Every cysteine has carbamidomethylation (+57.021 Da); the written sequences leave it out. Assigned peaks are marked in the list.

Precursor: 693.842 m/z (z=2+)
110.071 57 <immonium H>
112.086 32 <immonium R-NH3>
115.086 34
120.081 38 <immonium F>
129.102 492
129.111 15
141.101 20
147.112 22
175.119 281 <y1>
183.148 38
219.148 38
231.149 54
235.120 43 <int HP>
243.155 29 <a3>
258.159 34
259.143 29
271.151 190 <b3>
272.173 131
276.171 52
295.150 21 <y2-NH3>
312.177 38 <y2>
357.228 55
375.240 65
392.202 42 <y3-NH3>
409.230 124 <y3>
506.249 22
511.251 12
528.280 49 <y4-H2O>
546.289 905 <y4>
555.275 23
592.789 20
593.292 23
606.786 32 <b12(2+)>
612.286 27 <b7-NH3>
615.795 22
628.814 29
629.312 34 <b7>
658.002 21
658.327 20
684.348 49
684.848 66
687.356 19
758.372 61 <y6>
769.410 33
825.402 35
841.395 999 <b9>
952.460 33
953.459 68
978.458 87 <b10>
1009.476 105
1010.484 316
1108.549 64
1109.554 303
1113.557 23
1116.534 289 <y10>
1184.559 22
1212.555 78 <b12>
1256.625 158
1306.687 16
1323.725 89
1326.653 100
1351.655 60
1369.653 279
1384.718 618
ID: GGRPGGFPDHPHR, secure
Chemical formula: C60H87N23O16
Theoretical neutral mass: 1385.6701 Da
Share of listed intensity explained: 48%
Cleavages seen: 6 of 12

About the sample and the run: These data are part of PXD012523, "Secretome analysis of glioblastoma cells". The sample was taken from Homo sapiens. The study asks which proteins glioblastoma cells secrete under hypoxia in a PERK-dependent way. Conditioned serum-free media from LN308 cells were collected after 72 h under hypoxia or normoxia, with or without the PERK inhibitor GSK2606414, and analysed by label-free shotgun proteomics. Experimental condition: strain: LN308 glioblastoma cell line; material: conditioned medium (secretome); medium: serum-free DMEM; extract: ethanol-precipitated proteins, tryptic digest. The digesting enzyme was trypsin. Source instrument: Q Exactive.